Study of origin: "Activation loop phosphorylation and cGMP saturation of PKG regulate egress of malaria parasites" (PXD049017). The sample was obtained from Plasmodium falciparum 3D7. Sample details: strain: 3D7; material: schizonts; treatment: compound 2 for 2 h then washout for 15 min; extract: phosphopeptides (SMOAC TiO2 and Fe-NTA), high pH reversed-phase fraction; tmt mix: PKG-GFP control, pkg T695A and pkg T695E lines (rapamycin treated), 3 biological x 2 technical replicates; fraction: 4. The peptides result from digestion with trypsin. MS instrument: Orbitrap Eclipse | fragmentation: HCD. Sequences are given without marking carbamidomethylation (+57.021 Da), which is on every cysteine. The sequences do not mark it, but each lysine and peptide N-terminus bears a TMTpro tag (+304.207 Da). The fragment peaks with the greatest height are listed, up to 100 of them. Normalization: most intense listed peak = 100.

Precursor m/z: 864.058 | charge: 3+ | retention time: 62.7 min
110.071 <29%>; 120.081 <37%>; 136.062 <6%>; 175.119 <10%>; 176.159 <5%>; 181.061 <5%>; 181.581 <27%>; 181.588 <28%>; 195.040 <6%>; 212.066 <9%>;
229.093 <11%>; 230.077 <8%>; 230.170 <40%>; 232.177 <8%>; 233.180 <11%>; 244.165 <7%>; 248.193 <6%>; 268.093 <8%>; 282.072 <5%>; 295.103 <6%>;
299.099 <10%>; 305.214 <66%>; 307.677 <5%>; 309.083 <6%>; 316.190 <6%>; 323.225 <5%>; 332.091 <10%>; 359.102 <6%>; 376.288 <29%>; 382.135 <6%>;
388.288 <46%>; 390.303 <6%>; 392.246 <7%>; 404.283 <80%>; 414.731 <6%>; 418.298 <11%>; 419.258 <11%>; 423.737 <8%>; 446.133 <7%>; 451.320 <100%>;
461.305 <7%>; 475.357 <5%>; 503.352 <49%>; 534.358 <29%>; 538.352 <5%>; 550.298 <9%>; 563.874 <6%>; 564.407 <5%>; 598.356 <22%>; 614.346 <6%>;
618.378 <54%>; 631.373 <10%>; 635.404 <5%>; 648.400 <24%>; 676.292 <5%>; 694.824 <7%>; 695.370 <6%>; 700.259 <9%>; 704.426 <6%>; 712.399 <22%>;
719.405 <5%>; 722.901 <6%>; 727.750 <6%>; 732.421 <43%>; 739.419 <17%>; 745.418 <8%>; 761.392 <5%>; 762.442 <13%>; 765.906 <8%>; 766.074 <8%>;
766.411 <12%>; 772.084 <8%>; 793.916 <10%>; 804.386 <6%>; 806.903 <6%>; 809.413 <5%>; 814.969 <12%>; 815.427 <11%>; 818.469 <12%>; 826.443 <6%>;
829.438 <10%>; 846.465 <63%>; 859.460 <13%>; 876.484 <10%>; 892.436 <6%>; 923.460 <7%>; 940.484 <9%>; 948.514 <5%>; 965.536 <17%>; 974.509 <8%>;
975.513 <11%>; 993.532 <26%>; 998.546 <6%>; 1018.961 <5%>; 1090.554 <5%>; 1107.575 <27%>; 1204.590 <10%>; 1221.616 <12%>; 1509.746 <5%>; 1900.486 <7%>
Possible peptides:
  VVDNNFNNS[Phospho]DM[Oxidation]NNNM[Oxidation]K, 99%
Monoisotopic mass: 2589.1486 Da
Share of listed intensity explained: 57%
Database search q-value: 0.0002
From protein: RNA-binding protein, putative (PF3D7_1110400, Q8IIQ7)
Location: 117-132
Measured neutral mass: 2589.152 Da
Assigned peaks:
120.081  immonium F
229.093  NN internal
230.077  DN internal
305.214  intact tag
376.288  a1
404.283  b1
451.320  y1
475.357  a2
503.352  b2
534.358  y2-64
598.356  y2
618.378  b3
648.400  y3-64
695.370  y3-17
704.426  a4
712.399  y3
732.421  b4
762.442  y4-64
809.413  y4-17
818.469  a5
826.443  y4
829.438  b5-17
846.465  b5
876.484  y5-64
923.460  y5-17
940.484  y5
965.536  a6
975.513  b6-18
993.532  b6
1090.554  b7-17
1107.575  b7
1204.590  b8-17
1221.616  b8